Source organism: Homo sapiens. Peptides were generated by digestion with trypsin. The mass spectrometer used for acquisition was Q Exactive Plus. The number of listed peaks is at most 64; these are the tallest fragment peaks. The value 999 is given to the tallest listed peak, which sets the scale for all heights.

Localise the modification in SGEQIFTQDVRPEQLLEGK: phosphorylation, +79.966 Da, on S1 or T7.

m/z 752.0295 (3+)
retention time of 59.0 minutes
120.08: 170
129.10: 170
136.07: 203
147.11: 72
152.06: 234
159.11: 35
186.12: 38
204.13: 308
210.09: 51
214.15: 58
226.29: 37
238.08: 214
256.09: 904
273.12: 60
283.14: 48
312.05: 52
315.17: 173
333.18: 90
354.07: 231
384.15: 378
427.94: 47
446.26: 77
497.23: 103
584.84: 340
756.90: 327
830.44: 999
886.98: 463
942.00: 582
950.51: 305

The location is S1: S(+79.97)GEQIFTQDVRPEQLLEGK. Checked against y13^2 at 756.90, y14^2 at 830.44 and y15^2 at 886.98: S1 fits, no fit for T7.

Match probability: 0.99
Matched peaks: 147.11 -> y1 +K, 204.13 -> y2 +G, 333.18 -> y3 +E, 446.26 -> y4 +L, 584.84 -> y10^2, 756.90 -> y13^2 +TQD, 830.44 -> y14^2 +F, 886.98 -> y15^2 +I, 354.07 -> b3 +S(+79.97)GE, 129.10 -> y1-18, 186.12 -> y2-18, 315.17 -> y3-18, 942.00 -> y16-18^2, 256.09 -> b3-98, 384.15 -> b4-98, 497.23 -> b5-98, 120.08 -> imm(F)